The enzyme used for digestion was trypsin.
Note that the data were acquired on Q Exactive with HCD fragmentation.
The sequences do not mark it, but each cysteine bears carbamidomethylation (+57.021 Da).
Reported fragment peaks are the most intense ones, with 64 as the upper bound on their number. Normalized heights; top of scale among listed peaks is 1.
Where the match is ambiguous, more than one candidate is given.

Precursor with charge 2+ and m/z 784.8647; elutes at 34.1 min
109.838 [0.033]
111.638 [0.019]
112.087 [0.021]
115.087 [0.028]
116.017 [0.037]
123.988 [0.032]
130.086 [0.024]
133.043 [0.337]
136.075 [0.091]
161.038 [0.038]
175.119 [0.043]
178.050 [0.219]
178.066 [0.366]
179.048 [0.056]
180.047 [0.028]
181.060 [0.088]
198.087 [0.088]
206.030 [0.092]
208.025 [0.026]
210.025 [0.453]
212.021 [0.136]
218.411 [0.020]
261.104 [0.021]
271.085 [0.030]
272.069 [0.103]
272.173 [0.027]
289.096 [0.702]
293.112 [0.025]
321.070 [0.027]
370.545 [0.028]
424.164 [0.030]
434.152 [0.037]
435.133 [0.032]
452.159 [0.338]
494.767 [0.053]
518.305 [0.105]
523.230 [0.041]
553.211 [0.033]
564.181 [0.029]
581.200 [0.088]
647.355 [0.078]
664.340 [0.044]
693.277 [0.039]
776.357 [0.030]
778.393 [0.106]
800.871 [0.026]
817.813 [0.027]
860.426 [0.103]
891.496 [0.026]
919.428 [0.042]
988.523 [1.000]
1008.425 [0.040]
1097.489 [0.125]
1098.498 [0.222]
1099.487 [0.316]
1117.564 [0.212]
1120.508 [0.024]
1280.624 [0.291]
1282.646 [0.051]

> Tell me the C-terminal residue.
Lysine, written K.

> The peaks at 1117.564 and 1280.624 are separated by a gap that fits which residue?
Observed difference: 163.060. Matching residue: tyrosine (Y). Residue mass: 163.063.

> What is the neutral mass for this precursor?
The calculation (m/z − 1.00728) × 2 returns 1567.715 Da.

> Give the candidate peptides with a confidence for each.
CQYEPIMETNRK [99%]

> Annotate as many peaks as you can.
y8 (988.523), b2 (289.096), b3 (452.159), a1 (133.043), y10 (1280.624), y9 (1117.564), y6 (778.393), y4 (518.305), b2-17 (272.069), Y immonium (136.075), b4 (581.200), y5 (647.355), y8^2 (494.767), b3-18 (434.152), b3-17 (435.133), parent-17^2 (776.357), a3 (424.164), b2-18 (271.085), b4-17 (564.181), internal YE (293.112), y1-17 (130.086), R-17 immonium (112.087), a2 (261.104)

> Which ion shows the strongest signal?
m/z: 988.523 | Ion: y8 | Description: the last 8 residues (PIMETNRK), charge 1+

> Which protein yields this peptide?
Keratin, type I cytoskeletal 39 (KRT39, Q6A163), residues 270 to 281.

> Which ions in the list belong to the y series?
y4, y5, y6, y8, y9 and y10.